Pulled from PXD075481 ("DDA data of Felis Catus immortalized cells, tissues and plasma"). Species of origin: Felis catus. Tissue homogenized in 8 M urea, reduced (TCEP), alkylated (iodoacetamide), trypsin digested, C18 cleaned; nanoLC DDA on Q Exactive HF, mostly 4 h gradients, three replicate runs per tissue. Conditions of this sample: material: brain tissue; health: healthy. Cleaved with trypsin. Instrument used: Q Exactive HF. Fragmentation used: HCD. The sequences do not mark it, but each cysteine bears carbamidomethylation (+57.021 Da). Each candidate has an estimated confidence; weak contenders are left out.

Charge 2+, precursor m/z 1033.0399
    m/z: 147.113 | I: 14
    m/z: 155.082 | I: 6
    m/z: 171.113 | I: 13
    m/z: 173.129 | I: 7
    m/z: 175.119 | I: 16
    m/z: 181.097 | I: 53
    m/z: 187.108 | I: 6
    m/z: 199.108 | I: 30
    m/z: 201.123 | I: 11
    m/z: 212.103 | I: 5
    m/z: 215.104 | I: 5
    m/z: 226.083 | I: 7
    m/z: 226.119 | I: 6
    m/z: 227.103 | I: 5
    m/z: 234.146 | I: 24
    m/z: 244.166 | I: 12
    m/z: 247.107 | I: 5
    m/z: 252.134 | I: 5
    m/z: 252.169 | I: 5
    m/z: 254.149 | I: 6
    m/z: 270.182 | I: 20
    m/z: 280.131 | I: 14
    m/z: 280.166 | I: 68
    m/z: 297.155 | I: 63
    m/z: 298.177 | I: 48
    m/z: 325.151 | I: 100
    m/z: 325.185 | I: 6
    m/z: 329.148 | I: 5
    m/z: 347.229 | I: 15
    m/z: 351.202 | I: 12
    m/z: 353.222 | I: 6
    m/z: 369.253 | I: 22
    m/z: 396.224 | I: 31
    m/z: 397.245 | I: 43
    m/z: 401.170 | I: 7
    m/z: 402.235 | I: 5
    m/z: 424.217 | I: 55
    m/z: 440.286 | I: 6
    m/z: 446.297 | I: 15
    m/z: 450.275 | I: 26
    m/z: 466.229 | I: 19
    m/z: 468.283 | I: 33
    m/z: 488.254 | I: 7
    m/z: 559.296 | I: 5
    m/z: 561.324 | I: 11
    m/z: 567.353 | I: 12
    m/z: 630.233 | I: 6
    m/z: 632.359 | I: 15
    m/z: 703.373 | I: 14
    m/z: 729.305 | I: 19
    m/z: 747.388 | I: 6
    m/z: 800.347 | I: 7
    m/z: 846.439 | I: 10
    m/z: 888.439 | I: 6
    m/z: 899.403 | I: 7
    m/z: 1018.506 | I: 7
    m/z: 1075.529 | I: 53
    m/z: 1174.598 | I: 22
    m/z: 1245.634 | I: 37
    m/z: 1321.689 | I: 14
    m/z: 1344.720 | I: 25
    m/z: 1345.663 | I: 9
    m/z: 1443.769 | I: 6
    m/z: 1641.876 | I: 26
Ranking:
1. [Gln->pyro-Glu]-QNVVPTVVAVGGDVDADVLSK: 0.99
Formula: C90H149N23O32
Monoisotopic mass: 2064.0739 Da
Share of listed intensity explained: 75%
Cleavages seen: 15 of 20
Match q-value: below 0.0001
Protein match: VWFA domain-containing protein (COL6A2, A0ABI8AFK9)
Position in protein: 958-978
Taxon: Felis catus
Observed mass: 2064.065 Da
Explained peaks:
    m/z: 147.113 | I: 14 [y1]
    m/z: 155.082 | I: 6 [none]
    m/z: 171.113 | I: 13 [int VA]
    m/z: 173.129 | I: 7 [int TV-CO]
    m/z: 175.119 | I: 16 [none]
    m/z: 181.097 | I: 53 [int PT-H2O]
    m/z: 187.108 | I: 6 [int DV-CO]
    m/z: 199.108 | I: 30 [int PT]
    m/z: 201.123 | I: 11 [int TV]
    m/z: 212.103 | I: 5 [none]
    m/z: 215.104 | I: 5 [int DV]
    m/z: 226.083 | I: 7 [b2]
    m/z: 226.119 | I: 6 [none]
    m/z: 227.103 | I: 5 [none]
    m/z: 234.146 | I: 24 [y2]
    m/z: 244.166 | I: 12 [none]
    m/z: 247.107 | I: 5 [none]
    m/z: 252.134 | I: 5 [none]
    m/z: 252.169 | I: 5 [none]
    m/z: 254.149 | I: 6 [none]
    m/z: 270.182 | I: 20 [int VVA]
    m/z: 280.131 | I: 14 [none]
    m/z: 280.166 | I: 68 [int VPT-H2O]
    m/z: 297.155 | I: 63 [a3]
    m/z: 298.177 | I: 48 [int VPT]
    m/z: 325.151 | I: 100 [b3]
    m/z: 325.185 | I: 6 [none]
    m/z: 329.148 | I: 5 [int VGGD]
    m/z: 347.229 | I: 15 [y3]
    m/z: 351.202 | I: 12 [none]
    m/z: 353.222 | I: 6 [none]
    m/z: 369.253 | I: 22 [none]
    m/z: 396.224 | I: 31 [a4]
    m/z: 397.245 | I: 43 [int VVPT]
    m/z: 401.170 | I: 7 [int DVDA]
    m/z: 402.235 | I: 5 [none]
    m/z: 424.217 | I: 55 [b4]
    m/z: 440.286 | I: 6 [none]
    m/z: 446.297 | I: 15 [y4]
    m/z: 450.275 | I: 26 [none]
    m/z: 466.229 | I: 19 [none]
    m/z: 468.283 | I: 33 [int PTVVA]
    m/z: 488.254 | I: 7 [none]
    m/z: 559.296 | I: 5 [none]
    m/z: 561.324 | I: 11 [y5]
    m/z: 567.353 | I: 12 [int PTVVAV]
    m/z: 630.233 | I: 6 [none]
    m/z: 632.359 | I: 15 [y6]
    m/z: 703.373 | I: 14 [b7-H2O]
    m/z: 729.305 | I: 19 [none]
    m/z: 747.388 | I: 6 [y7]
    m/z: 800.347 | I: 7 [none]
    m/z: 846.439 | I: 10 [none]
    m/z: 888.439 | I: 6 [none]
    m/z: 899.403 | I: 7 [none]
    m/z: 1018.506 | I: 7 [y10]
    m/z: 1075.529 | I: 53 [y11]
    m/z: 1174.598 | I: 22 [y12]
    m/z: 1245.634 | I: 37 [y13]
    m/z: 1321.689 | I: 14 [none]
    m/z: 1344.720 | I: 25 [none]
    m/z: 1345.663 | I: 9 [none]
    m/z: 1443.769 | I: 6 [y15]
    m/z: 1641.876 | I: 26 [y17]